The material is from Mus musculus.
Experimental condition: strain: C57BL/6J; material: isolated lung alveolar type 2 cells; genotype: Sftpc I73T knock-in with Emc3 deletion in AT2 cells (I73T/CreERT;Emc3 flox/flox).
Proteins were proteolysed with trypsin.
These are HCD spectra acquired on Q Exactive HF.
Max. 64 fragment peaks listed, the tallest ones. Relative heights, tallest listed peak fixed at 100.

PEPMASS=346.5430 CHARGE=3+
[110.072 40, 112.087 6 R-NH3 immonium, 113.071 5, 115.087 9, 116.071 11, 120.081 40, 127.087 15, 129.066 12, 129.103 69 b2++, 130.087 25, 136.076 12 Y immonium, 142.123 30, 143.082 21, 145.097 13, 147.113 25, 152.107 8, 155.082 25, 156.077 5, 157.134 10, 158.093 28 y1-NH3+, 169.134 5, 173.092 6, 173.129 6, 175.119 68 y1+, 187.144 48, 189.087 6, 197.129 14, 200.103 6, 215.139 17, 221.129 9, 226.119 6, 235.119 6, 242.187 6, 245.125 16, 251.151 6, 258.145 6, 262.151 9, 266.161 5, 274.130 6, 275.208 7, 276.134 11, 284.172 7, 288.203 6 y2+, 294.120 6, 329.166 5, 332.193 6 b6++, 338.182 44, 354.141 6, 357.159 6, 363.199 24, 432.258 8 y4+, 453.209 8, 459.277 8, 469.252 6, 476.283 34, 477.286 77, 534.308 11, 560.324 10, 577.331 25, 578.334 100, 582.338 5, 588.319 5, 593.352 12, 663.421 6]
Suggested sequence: KKSYVGSLR [0.99]
Modified residues: none
Calculated monoisotopic mass: 1036.6029 Da
Mass error: +4.1 ppm
Intensity explained: 18%
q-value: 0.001
Species: Mus musculus
Order not shown by the fragments: S3-V5